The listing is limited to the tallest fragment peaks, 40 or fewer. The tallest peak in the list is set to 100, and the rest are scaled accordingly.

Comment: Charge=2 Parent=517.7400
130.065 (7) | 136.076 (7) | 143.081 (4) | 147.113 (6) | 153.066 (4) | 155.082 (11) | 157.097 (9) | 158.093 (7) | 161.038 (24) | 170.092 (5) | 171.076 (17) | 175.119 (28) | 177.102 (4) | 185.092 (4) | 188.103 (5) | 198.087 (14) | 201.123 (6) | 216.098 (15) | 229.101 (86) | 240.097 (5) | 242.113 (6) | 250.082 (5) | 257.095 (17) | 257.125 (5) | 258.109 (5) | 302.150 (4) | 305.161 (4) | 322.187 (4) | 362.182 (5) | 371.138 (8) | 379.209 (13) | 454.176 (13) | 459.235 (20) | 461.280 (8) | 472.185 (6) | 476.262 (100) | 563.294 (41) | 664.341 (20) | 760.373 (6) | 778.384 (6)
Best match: C[Pyro-carbamidomethyl]INTSPGFR
Estimated confidence: moderate
Alternatives: none in contention
Measured neutral mass: 1033.465 Da
What each peak is: 476.262 y4; 229.101 a2; 563.294 y5; 175.119 y1; 459.235 y4-NH3; 664.341 y6; 257.095 b2; 216.098 internal NT; 198.087 internal NT-H2O; 379.209 y3; 454.176 b4-H2O; 155.082 internal PG; 157.097 internal SP-CO; 371.138 b3; 158.093 y1-NH3; 242.113 internal SPG; 760.373 y7-H2O; 472.185 b4; 778.384 y7; 362.182 y3-NH3; 188.103 internal NT-CO; 185.092 internal SP; 302.150 internal PGF; 322.187 y2; 305.161 y2-NH3

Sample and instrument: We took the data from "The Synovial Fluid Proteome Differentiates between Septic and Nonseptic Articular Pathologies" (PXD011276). Species of origin: Equus caballus. Conditions of this sample: material: synovial fluid; health: osteoarthritis; extract: ProteoMiner low-abundance protein enrichment, on-bead tryptic digest. The sample was digested using trypsin. For these measurements the instrument was Q Exactive.